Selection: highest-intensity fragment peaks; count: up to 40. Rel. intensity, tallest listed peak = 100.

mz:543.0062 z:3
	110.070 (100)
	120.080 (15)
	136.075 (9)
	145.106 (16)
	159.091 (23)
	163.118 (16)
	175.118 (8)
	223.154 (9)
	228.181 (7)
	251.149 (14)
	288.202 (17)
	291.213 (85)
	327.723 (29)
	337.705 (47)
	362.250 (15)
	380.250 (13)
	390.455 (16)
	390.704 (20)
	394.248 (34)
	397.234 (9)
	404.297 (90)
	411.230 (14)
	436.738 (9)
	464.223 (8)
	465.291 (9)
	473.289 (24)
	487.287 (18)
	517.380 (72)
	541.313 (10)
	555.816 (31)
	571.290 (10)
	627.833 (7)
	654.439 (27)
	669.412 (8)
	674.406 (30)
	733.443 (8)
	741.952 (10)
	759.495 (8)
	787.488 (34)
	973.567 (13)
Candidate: [+144.1021]-QK[+144.1021]EIWHLLK[+144.1021] (confidence 99%)
Modifications: an iTRAQ 4-plex tag on the N-terminus, an iTRAQ 4-plex tag on K2 and an iTRAQ 4-plex tag on K9
Chemical formula: C69[13C]9H127N18[15N]3O16
Theoretical neutral mass: 1625.9983 Da
Precursor mass error: -0.9 ppm
Source protein: Inhibitor of nuclear factor kappa-B kinase subunit alpha (CHUK, O15111)
Protein positions: 647-655
Taxon: Homo sapiens
Neutral mass: 1625.997 Da
What each peak is:
ion	m/z
imm. H	110.070
imm. W	159.091
int(HL-CO)	223.154
int(HL)	251.149
y1	291.213
y4²⁺	327.723
b3²⁺	337.705
b4²⁺	394.248
y2	404.297
b5²⁺	487.287
y3	517.380
b6²⁺	555.816
y4	654.439
y8-NH3²⁺	669.412
b3	674.406
a4	759.495
b4	787.488
b5	973.567

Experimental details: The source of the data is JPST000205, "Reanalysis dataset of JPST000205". Organism(s): Homo sapiens. Sample details: strain: HCT116; material: cells; health: colorectal cancer; itraq mix: metastatic clone (116, 117) vs non-metastatic parent clone (114, 115). Proteolysis was carried out with trypsin. Spectra from LTQ Orbitrap Velos.